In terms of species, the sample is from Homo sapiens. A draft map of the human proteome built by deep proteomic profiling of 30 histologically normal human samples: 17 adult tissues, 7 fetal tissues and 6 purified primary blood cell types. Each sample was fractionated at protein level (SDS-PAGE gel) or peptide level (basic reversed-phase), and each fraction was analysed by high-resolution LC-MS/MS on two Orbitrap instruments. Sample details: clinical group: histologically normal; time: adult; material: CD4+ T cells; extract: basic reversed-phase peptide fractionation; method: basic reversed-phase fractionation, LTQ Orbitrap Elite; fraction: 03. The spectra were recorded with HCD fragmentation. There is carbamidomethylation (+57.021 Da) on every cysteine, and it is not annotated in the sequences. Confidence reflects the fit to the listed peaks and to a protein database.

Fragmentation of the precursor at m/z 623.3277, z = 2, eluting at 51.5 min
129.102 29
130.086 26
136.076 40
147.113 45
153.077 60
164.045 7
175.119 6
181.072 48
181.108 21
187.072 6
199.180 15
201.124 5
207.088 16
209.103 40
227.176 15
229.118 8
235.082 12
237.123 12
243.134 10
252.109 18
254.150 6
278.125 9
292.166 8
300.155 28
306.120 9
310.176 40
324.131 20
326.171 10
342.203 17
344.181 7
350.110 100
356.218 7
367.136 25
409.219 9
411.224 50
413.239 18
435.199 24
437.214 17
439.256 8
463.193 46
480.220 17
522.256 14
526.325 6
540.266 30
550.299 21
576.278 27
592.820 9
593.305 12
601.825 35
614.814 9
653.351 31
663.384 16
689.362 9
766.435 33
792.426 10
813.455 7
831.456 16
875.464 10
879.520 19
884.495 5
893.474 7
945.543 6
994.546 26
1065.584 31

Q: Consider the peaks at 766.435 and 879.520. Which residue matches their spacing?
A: Delta = 113.085; match: leucine or isoleucine (L/I) (residue mass 113.084).

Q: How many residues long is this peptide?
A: A total of 10 residues.

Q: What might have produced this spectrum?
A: (carb)-HADILLETYK
Est. probability: 99%

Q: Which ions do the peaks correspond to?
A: 147.113 is y1 | 310.176 is y2 | 411.224 is y3 | 540.266 is y4 | 653.351 is y5 | 766.435 is y6 | 879.520 is y7 | 994.546 is y8 | 1065.584 is y9 | 181.072 is b1 | 252.109 is b2 | 367.136 is b3 | 480.220 is b4 | 593.305 is b5 | 129.102 is y1-H2O | 130.086 is y1-NH3 | 292.166 is y2-H2O | 522.256 is y4-H2O | 153.077 is a1 | 614.814 is p-NH3^2+ | 187.072 is internal AD | 199.180 is internal IL-CO | 201.124 is internal DI-CO | 227.176 is internal IL | 229.118 is internal DI | 243.134 is internal LE | 300.155 is internal ADI | 326.171 is internal LET-H2O | 342.203 is internal DIL | 344.181 is internal LET | 356.218 is internal LLE | 413.239 is internal ADIL | 136.076 is Imm-Y

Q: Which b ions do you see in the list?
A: b1, b2, b3, b4 and b5.

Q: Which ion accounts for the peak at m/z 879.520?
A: What appears at m/z 879.520 is y7, namely the last 7 residues (ILLETYK), charge 1+.